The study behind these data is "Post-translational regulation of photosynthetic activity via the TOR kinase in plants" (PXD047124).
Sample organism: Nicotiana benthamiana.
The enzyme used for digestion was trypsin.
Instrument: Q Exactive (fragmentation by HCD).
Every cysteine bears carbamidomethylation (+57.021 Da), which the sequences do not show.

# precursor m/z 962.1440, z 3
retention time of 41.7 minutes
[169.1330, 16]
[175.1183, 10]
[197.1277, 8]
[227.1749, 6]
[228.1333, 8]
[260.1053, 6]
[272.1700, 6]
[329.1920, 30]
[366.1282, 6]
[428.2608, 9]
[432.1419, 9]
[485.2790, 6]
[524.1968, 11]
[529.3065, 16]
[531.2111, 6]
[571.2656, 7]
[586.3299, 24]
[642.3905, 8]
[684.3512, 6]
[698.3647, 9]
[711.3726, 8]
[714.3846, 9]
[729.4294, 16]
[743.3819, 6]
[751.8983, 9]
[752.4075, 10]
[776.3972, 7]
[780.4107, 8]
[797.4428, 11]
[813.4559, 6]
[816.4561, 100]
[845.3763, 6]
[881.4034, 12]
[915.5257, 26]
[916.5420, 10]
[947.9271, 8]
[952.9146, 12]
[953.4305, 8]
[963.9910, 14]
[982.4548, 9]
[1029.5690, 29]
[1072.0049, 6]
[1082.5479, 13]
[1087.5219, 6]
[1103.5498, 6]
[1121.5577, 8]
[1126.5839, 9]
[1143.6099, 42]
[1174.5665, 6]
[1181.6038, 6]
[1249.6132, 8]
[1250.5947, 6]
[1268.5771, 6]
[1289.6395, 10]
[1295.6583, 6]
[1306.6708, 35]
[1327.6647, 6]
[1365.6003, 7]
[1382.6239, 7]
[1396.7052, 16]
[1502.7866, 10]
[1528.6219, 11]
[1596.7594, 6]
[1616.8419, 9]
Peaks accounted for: 169.1330 = internal-PV-CO, 175.1183 = y1, 197.1277 = internal-PV, 272.1700 = y2, 329.1920 = y3, 366.1282 = internal-YDS, 428.2608 = y4, 524.1968 = b5, 529.3065 = y5, 642.3905 = y6, 729.4294 = y7, 743.3819 = y14-NH3²⁺, 751.8983 = y14²⁺, 780.4107 = y15²⁺, 816.4561 = y8, 881.4034 = b8, 915.5257 = y9, 982.4548 = b9, 1029.5690 = y10, 1126.5839 = y11-NH3, 1143.6099 = y11, 1268.5771 = b12, 1289.6395 = y12-NH3, 1306.6708 = y12, 1365.6003 = b14-NH3, 1382.6239 = b14, 1502.7866 = y14, 1616.8419 = y16
Matches: {"SAYDSPFLTTNAGGPVYNNVSSLTVGPR": "99%"}
Modified residues: none
Calculated monoisotopic mass: 2883.4039 Da
Precursor mass error: +2.2 ppm
Bonds covered: 18 of 27
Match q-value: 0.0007
Order not shown by the fragments: S1-S5, P6-L8, T10-A12, P15-V16